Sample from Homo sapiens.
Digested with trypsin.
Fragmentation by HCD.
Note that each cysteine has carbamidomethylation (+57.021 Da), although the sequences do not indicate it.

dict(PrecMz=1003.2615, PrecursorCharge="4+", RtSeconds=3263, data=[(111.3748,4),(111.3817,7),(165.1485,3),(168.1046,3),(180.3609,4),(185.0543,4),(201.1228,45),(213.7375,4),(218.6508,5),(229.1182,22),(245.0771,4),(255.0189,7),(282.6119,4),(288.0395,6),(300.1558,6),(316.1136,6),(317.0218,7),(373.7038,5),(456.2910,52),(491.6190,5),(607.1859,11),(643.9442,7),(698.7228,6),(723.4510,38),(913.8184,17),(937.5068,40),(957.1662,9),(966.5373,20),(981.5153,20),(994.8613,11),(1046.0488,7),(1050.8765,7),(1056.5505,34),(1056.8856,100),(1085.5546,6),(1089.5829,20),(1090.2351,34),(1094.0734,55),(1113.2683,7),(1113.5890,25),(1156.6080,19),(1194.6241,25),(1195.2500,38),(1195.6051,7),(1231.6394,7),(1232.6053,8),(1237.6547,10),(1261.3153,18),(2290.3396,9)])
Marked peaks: y19++ at 937.5068; y22++ +PSE at 1094.0734; y27+++ at 913.8184; y30+++ +WLE at 1056.5505; y31+++ +V at 1089.5829; y32+++ +A at 1113.2683; y34+++ +DE at 1194.6241; b2 +DL at 229.1182; b3 +A at 300.1558; y22-NH3++ at 1085.5546; a2 at 201.1228; int(DEA) at 316.1136; y30+++ iso1 at 1056.8856
Top candidate: DLAQDEAVWLERGPLEPSEPAVVAAARVGVGHAGEWAR selected as M+1 [about even]